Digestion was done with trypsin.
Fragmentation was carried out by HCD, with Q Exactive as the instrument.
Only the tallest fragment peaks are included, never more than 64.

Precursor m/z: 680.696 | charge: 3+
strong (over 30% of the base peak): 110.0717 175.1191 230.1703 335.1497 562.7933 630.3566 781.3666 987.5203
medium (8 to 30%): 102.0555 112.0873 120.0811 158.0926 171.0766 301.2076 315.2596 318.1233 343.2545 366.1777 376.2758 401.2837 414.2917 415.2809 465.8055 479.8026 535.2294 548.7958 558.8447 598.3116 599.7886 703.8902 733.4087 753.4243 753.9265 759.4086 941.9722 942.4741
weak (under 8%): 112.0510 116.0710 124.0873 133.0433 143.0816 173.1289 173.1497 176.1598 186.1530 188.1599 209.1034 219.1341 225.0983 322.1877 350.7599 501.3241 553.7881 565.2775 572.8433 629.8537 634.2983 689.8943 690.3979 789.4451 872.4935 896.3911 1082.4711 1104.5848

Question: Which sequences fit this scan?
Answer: [TMT6plex]-IK[TMT6plex]EEWDFVAEC[Carbamidomethyl]R
Confidence: very high

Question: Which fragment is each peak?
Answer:
102.0555 → immonium E
112.0873 → immonium R-NH3
120.0811 → immonium F
133.0433 → immonium C(cam)
158.0926 → y1-NH3
175.1191 → y1
230.1703 → whole tag
315.2596 → a1
318.1233 → y2-NH3
335.1497 → y2
343.2545 → b1
350.7599 → b2²⁺
415.2809 → b3²⁺
479.8026 → b4²⁺
535.2294 → y4
572.8433 → b5²⁺
630.3566 → b6²⁺
634.2983 → y5
703.8902 → b7²⁺
753.4243 → b8²⁺
753.9265 → b8²⁺ isotope
781.3666 → y6
896.3911 → y7
1082.4711 → y8

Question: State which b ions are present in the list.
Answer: b1, b2, b3, b4, b5, b6, b7 and b8.

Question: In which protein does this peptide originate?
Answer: Leucine-rich repeat-containing protein 2 (Lrrc2, A0A0R4J0F2), residues 43 to 54.

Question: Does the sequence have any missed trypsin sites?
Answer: Missed cleavage count: 1; located after K2.

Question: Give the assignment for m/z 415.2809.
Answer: The peak at m/z 415.2809 is b3²⁺: the first 3 residues (IKE), charge 2+.